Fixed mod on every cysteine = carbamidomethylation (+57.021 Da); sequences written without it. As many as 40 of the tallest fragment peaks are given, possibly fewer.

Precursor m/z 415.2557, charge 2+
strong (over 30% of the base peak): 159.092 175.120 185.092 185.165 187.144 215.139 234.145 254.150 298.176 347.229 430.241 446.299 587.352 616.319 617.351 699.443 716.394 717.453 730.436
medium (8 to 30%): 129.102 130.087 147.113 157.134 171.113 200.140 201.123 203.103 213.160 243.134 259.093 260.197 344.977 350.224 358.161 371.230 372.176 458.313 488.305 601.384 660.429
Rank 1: VLEEVLK - 0.99
Modifications: none
Molecular formula: C38H68N8O12
Monoisotopic mass: 828.4957 Da
Mass error: +1.4 ppm
Share of listed intensity explained: 22%
Backbone bonds with an ion: 5 of 6
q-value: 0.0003
From protein: DUF2292 domain-containing protein (Moth_1978, Q2RH13)
Location: 22-28
Measured neutral mass: 828.497 Da
Order not shown by the fragments: E4-V5
Fragment assignments:
  147.113 y1
  260.197 y2
  488.305 y4
  617.351 y5
  730.436 y6
  213.160 b2
  129.102 y1-H2O
  130.087 y1-NH3
  185.165 a2
Further peaks fit a co-eluting peptide: LGTLVLSK [z=2] - b2 171.113, y2 234.145, y3 347.229, y4 446.299, y6 660.429, y7 717.453

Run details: Sample source (organism): Moorella thermoacetica ATCC 39073. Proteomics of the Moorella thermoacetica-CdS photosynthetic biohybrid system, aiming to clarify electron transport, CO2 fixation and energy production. Cleavage enzyme: trypsin. The peptide ions were fragmented by HCD; the mass spectrometer was Orbitrap Fusion Lumos.